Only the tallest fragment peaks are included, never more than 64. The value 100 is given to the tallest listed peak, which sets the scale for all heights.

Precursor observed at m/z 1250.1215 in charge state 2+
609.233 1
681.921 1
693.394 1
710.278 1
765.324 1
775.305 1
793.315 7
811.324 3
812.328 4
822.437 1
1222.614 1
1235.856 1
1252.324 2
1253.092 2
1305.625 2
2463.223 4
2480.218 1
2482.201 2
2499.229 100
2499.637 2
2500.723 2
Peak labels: 693.394 = y7, 822.437 = y8 +E, 609.233 = b5, 710.278 = b6 +T, 811.324 = b7 +T, 793.315 = b7-H2O, 2499.229 = precursor
What it could be:
#1 GYC[+57.0215]EVTTPTLVQTQVEGGATLFK [60%]
#2 something else [40%]
Measured neutral mass: 2498.228 Da

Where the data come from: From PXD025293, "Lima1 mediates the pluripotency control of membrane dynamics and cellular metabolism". Species of origin: Mus musculus. Experimental condition: treatment: proximity-dependent biotinylation of Lima1 interactors; extract: anti-biotin antibody enrichment of biotinylated peptides. Cleavage enzyme: trypsin. What were the spectra measured on? timsTOF Pro. The peak lists were processed by MaxQuant, which moves fragments of known charge to their 1+ m/z.